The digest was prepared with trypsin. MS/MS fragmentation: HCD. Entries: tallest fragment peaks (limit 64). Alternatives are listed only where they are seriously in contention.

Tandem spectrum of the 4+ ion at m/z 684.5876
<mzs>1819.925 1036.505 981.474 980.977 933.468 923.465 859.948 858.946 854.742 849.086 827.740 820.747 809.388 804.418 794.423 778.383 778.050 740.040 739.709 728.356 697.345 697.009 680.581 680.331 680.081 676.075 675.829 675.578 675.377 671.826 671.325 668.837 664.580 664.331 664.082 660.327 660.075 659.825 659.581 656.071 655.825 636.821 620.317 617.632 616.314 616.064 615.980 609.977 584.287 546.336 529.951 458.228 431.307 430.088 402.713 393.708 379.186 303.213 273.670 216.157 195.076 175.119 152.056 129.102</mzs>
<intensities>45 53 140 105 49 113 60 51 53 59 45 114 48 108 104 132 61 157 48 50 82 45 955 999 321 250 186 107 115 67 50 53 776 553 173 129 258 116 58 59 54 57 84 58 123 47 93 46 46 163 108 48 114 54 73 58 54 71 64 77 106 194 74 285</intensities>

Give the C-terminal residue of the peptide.
R, arginine.

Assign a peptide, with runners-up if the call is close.
QM[Oxidation]KDKQDEEQRLKEEEEDKKR 99%

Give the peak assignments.
680.331 [precursor-NH3++++]; 680.581 [precursor-NH3++++ iso1]; 680.081 [precursor-H2O++++]; 175.119 [y1]; 546.336 [y4]; 981.474 [y15++ iso1]; 778.383 [y18+++ iso1]; 616.314 [y14+++ iso1]; 675.377 [y5]; 820.747 [y19+++]; 431.307 [y3]; 923.465 [y14++]; 804.418 [y6]; 529.951 [y12+++]; 980.977 [y15++]; 794.423 [y12++]; 615.980 [y14+++]; 697.345 [y16+++ iso1]; 216.157 [y3++]; 402.713 [y6++]; 303.213 [y2]; 273.670 [y4++]; 778.050 [y18+++]; 393.708 [y6-H2O++]; 379.186 [b6-H2O++]; 1036.505 [y16-NH3++]; 858.946 [y13++]; 933.468 [y7]; 739.709 [y17+++]; 458.228 [y7-H2O++]; 697.009 [y16+++]

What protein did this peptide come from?
Calreticulin (CALR, P27797), residues 356 to 376.